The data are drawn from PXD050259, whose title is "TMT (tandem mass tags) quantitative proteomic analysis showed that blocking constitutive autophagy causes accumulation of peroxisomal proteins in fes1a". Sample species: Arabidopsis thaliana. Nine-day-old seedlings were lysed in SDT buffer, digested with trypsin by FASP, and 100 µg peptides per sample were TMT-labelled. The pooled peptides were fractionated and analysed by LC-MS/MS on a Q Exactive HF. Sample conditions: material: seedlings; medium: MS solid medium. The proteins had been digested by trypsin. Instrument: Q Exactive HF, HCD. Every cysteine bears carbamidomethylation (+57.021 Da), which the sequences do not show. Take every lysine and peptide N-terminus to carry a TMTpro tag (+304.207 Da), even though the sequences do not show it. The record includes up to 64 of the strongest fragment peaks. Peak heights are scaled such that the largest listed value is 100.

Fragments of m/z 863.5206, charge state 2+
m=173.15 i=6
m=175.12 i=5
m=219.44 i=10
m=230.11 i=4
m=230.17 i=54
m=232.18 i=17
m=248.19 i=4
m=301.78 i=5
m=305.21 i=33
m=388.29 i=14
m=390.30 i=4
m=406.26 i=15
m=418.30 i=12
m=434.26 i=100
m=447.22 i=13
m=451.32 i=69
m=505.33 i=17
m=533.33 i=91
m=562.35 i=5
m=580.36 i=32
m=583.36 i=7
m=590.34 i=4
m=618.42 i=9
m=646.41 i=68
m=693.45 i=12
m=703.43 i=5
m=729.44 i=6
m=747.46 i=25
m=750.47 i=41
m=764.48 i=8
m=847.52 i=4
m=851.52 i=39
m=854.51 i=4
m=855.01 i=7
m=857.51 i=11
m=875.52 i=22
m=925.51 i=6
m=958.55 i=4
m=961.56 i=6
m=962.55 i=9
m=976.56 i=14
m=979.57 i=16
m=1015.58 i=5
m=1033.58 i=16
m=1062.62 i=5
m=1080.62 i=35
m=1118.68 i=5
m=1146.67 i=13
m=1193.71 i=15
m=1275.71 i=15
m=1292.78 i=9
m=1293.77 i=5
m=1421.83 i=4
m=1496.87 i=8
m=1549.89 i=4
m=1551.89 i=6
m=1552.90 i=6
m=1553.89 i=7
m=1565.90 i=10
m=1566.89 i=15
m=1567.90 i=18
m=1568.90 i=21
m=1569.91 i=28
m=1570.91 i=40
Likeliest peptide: EVITQTGLEK
Probability: 99%
Mods: only the fixed ones
Chemical formula: C64[13C]14H134N14[15N]4O24
Calculated mass: 1725.0169 Da
Mass error: +5.6 ppm
Bonds covered: 9 of 9
Fragment assignments:
| m/z | ion |
|---|---|
| 230.11 | internal-TQ |
| 305.21 | cleaved tag |
| 406.26 | a1 |
| 434.26 | b1 |
| 451.32 | y1 |
| 505.33 | a2 |
| 533.33 | b2 |
| 562.35 | y2-H2O |
| 580.36 | y2 |
| 618.42 | a3 |
| 646.41 | b3 |
| 693.45 | y3 |
| 729.44 | b4-H2O |
| 747.46 | b4 |
| 750.47 | y4 |
| 847.52 | a5 |
| 851.52 | y5 |
| 854.51 | precursor-H2O²⁺ |
| 855.01 | precursor-NH3²⁺ |
| 857.51 | b5-H2O |
| 875.52 | b5 |
| 958.55 | b6-H2O |
| 961.56 | y6-H2O |
| 962.55 | y6-NH3 |
| 976.56 | b6 |
| 979.57 | y6 |
| 1015.58 | b7-H2O |
| 1033.58 | b7 |
| 1062.62 | y7-H2O |
| 1080.62 | y7 |
| 1118.68 | a8 |
| 1146.67 | b8 |
| 1193.71 | y8 |
| 1275.71 | b9 |
| 1292.78 | y9 |